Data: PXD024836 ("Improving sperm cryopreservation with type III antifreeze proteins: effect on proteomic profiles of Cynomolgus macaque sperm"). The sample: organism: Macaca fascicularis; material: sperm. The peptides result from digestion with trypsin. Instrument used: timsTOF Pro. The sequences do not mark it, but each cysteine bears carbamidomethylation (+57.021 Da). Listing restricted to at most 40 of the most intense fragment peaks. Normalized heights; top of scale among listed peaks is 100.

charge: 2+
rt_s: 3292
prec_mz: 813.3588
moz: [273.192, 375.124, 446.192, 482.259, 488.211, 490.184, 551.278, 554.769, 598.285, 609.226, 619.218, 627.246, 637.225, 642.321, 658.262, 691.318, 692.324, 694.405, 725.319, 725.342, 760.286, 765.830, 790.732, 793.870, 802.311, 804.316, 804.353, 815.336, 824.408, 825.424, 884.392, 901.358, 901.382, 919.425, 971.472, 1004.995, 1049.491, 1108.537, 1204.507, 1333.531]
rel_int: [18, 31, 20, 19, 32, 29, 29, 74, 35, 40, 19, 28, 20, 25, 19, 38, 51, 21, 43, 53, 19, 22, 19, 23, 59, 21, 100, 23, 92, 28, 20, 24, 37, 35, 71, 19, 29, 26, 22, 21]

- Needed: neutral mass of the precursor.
  In daltons, 1624.703, from (m/z − 1.00728) × 2.

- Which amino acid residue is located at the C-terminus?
  That is lysine (K).

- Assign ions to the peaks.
  551.28 = y5, 725.34 = y7 +SS, 824.41 = y8 +V, 971.47 = y9 +F, 1108.54 = y10 +H, 554.77 = y10^2, 598.29 = y11^2 +S, 691.32 = y12^2 +W, 802.31 = b6, 901.38 = b7 +V, 637.23 = b5-18, 804.35 = parent-18^2

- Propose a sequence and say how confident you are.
  #1 EDWSHFVSSAGEFK [0.99]

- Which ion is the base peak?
  The ion observed at m/z 804.353 is parent-18^2. It represents the whole peptide after loss of water.